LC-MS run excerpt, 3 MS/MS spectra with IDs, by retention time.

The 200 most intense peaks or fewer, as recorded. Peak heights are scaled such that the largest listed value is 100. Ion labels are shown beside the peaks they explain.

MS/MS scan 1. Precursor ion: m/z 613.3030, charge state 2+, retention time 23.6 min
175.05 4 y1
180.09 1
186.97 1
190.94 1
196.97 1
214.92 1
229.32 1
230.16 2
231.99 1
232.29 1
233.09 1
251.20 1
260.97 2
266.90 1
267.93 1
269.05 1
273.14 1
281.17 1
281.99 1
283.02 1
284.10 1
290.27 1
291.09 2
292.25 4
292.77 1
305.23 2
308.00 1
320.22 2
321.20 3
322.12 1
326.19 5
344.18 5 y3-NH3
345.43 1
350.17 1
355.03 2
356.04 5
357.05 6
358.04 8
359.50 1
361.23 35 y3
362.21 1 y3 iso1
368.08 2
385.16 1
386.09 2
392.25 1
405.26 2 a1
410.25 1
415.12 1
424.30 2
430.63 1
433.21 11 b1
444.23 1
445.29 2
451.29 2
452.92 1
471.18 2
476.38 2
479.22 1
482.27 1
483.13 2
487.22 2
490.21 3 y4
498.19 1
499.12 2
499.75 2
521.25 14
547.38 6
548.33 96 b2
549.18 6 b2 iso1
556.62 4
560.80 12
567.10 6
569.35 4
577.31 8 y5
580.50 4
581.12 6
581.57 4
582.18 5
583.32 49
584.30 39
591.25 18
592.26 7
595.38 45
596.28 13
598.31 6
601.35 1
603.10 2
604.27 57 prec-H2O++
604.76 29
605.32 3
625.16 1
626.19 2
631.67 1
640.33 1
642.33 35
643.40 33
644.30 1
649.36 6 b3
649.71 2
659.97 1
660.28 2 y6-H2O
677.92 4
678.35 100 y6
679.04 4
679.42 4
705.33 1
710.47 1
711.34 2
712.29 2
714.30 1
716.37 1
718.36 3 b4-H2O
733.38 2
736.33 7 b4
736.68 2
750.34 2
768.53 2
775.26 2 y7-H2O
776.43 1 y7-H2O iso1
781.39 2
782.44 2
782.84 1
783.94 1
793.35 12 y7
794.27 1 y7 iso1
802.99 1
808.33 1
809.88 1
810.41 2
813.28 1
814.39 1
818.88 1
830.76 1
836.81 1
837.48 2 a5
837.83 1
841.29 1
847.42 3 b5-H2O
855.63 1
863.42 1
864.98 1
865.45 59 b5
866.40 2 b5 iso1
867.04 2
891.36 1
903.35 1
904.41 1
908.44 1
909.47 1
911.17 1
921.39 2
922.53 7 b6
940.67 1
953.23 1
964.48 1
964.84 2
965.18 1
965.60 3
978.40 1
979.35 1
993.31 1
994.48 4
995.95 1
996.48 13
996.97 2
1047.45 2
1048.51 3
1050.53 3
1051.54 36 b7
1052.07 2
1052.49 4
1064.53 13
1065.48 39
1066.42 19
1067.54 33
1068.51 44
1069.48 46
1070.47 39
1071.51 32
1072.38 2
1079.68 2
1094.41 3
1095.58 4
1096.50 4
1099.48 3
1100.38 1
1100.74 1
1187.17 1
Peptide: [TMTpro]-QDTSEGER
Probability correct: 99%
Also possible: n/a
Modified residues: a TMTpro tag on the N-terminus
Calculated monoisotopic mass: 1224.5907 Da
Backbone bonds with an ion: 7 of 7
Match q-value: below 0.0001

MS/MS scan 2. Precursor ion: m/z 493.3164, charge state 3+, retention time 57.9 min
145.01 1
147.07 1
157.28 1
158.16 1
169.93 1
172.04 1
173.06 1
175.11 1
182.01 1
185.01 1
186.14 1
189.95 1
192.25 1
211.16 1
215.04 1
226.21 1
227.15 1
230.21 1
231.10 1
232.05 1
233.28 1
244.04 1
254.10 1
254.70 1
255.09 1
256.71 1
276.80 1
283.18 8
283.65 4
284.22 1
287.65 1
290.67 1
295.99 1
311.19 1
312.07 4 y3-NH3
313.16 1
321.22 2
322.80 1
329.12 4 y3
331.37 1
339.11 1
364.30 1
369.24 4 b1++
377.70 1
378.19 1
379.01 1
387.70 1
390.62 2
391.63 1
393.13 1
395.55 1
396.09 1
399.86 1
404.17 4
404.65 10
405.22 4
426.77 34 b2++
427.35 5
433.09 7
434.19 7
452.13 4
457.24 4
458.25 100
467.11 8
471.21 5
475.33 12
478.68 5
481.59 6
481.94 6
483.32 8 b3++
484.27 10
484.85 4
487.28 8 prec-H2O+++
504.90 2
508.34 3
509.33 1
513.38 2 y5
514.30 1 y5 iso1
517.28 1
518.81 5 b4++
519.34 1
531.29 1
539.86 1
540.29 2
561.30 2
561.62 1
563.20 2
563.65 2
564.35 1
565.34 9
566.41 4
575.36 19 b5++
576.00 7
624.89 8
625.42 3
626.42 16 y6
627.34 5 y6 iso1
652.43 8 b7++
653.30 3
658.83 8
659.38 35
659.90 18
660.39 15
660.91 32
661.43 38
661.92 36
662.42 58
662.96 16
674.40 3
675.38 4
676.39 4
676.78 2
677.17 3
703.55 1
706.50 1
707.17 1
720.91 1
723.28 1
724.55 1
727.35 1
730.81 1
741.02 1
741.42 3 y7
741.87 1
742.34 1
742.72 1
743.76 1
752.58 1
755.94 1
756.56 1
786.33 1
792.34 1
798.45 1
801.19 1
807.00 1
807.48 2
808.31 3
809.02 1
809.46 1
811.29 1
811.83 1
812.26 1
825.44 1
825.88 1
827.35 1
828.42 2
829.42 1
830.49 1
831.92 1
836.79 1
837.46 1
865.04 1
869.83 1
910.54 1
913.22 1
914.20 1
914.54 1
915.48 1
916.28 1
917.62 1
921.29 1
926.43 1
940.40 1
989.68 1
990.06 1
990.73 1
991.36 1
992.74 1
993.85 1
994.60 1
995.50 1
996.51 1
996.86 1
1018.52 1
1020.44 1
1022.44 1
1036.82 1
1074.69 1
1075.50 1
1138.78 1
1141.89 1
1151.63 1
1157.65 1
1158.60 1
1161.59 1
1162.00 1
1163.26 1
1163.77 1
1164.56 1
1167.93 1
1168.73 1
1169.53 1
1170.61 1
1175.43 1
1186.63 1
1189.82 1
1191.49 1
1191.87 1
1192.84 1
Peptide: [TMTpro]-K[TMTpro]DLALPGR
Probability correct: 90%
Also possible: n/a
Modified residues: a TMTpro tag on the N-terminus and a TMTpro tag on K1
Calculated monoisotopic mass: 1476.9273 Da
Backbone bonds with an ion: 6 of 7
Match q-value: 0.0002

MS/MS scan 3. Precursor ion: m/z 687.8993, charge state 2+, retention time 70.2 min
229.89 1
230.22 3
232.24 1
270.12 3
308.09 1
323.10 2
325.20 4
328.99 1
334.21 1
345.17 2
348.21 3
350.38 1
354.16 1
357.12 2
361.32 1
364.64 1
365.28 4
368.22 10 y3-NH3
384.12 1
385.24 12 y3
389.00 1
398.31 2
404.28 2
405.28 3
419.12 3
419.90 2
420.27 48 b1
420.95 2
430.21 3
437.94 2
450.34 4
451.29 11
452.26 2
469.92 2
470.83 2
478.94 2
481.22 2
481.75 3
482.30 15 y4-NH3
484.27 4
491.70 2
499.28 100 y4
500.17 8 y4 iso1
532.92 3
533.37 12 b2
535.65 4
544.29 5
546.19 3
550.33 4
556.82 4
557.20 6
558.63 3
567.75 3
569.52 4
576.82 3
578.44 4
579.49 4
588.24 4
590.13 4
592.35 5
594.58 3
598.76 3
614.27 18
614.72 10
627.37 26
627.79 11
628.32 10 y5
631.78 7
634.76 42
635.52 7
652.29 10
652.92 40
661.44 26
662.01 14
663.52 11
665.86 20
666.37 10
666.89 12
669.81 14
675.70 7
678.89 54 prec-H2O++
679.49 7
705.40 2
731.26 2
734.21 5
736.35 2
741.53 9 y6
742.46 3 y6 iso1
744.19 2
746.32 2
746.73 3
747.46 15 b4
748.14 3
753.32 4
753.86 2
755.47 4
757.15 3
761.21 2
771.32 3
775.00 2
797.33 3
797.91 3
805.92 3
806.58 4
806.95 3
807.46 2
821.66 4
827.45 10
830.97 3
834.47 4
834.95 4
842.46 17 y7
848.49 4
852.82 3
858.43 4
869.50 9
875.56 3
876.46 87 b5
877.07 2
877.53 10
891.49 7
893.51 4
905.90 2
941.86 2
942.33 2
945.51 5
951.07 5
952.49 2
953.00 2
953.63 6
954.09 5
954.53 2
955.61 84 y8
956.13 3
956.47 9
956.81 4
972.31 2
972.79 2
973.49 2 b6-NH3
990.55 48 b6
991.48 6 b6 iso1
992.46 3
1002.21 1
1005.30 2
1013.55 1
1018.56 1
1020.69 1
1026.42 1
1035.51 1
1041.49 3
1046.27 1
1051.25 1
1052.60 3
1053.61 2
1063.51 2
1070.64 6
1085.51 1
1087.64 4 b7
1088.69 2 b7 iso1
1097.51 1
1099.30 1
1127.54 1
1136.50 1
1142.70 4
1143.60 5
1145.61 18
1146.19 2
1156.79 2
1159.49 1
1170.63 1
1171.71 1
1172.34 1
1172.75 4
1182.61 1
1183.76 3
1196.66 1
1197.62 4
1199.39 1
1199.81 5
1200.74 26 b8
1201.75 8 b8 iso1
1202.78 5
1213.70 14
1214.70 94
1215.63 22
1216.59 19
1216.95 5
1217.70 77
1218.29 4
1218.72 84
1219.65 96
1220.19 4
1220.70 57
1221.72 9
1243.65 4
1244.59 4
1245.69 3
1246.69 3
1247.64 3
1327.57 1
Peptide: [TMTpro]-DLTLENPIR
Probability correct: 99%
Also possible: n/a
Modified residues: a TMTpro tag on the N-terminus
Calculated monoisotopic mass: 1373.7839 Da
Backbone bonds with an ion: 8 of 8
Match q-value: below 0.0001

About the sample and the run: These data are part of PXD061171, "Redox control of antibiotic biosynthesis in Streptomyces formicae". Organism(s): Streptomyces formicae. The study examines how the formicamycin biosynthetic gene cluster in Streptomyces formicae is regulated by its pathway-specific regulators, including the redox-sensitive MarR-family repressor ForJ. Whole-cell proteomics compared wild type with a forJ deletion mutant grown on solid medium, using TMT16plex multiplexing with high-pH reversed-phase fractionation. Conditions of this sample: material: whole-cell biomass; medium: SFM agar; time: 5 days growth. Digestion of the proteins employed trypsin. Measured on Orbitrap Eclipse (CID). MS2 resolution: low (0.5 m/z tolerance).